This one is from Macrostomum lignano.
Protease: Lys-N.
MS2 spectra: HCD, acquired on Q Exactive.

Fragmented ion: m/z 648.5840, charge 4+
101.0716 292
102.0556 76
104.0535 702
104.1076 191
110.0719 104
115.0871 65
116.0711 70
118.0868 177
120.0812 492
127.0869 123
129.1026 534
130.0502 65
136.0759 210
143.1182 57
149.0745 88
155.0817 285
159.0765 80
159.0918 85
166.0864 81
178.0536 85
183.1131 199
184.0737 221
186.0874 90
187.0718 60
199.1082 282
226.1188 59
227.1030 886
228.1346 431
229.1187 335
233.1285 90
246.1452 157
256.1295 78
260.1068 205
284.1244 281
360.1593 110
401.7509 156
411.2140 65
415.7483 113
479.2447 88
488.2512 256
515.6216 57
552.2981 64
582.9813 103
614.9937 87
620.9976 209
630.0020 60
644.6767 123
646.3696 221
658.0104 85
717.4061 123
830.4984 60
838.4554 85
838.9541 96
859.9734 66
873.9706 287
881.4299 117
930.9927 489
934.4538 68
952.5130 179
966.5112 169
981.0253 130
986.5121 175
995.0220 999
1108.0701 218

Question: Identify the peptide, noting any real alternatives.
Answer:
* KRFVDAIGTDTLRAMANAGPEMQV, 0.99

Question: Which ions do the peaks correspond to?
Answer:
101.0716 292 imm. Q
102.0556 76 imm. E
104.0535 702 imm. M
104.1076 191 unknown
110.0719 104 unknown
115.0871 65 unknown
116.0711 70 unknown
118.0868 177 y1
120.0812 492 imm. F
127.0869 123 int. GP-CO
129.1026 534 unknown
130.0502 65 unknown
136.0759 210 unknown
143.1182 57 unknown
149.0745 88 unknown
155.0817 285 int. GP
159.0765 80 int. GT
159.0918 85 unknown
166.0864 81 unknown
178.0536 85 unknown
183.1131 199 unknown
184.0737 221 unknown
186.0874 90 int. AN
187.0718 60 int. DA
199.1082 282 int. PE-CO
226.1188 59 int. AGP
227.1030 886 int. PE
228.1346 431 y2-H2O
229.1187 335 y2-NH3
233.1285 90 unknown
246.1452 157 y2
256.1295 78 unknown
260.1068 205 int. MQ
284.1244 281 int. GPE
360.1593 110 y3-NH3
401.7509 156 unknown
411.2140 65 unknown
415.7483 113 b7 2+
479.2447 88 unknown
488.2512 256 unknown
515.6216 57 b14 3+
552.2981 64 b10 2+
582.9813 103 b16 3+
614.9937 87 unknown
620.9976 209 b17 3+
630.0020 60 unknown
644.6767 123 b18 3+
646.3696 221 b5
658.0104 85 unknown
717.4061 123 b6
830.4984 60 unknown
838.4554 85 b15 2+
838.9541 96 b15 2+ isotope
859.9734 66 unknown
873.9706 287 b16 2+
881.4299 117 unknown
930.9927 489 b17 2+
934.4538 68 unknown
952.5130 179 unknown
966.5112 169 b18 2+
981.0253 130 unknown
986.5121 175 b19-NH3 2+
995.0220 999 b19 2+
1108.0701 218 b21 2+

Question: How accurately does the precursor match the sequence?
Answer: Error +2.8 ppm vs. calculated m/z 648.5822.